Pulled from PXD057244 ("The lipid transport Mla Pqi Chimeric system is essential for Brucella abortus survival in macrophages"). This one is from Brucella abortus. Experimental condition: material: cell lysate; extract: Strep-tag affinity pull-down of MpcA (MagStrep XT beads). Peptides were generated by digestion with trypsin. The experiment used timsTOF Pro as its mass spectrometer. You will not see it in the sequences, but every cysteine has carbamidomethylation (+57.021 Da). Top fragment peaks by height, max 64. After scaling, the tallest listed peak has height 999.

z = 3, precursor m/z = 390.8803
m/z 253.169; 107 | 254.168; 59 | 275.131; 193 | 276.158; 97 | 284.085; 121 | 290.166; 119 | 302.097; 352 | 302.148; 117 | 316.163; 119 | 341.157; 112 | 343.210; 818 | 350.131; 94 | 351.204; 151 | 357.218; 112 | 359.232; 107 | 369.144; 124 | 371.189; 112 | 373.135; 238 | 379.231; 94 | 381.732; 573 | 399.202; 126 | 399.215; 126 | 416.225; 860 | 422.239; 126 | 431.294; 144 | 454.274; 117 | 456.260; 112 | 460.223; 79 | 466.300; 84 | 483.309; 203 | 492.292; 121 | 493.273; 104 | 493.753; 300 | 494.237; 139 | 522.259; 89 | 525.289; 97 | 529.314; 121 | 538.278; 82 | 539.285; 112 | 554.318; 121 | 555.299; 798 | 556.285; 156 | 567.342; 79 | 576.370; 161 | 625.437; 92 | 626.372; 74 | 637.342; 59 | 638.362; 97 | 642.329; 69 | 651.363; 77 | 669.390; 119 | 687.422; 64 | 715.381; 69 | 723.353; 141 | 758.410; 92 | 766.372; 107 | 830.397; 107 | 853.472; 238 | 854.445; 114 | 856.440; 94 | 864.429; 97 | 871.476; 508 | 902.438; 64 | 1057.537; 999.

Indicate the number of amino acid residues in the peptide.
11 residues.

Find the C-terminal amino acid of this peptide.
Arginine (R).

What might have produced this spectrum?
LADADIRPSGR 99%

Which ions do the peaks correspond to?
y10 = 1057.537, y4 = 416.225, y6++ = 343.210, y5-NH3 = 555.299, y8 = 871.476, int. DAD = 302.097, y9++ = 493.753, int. ADAD = 373.135, y8-H2O = 853.472, y4-NH3 = 399.202, y5-H2O = 554.318, y3-NH3 = 302.148, int. IRPS = 454.274, y8-NH3 = 854.445, b4 = 371.189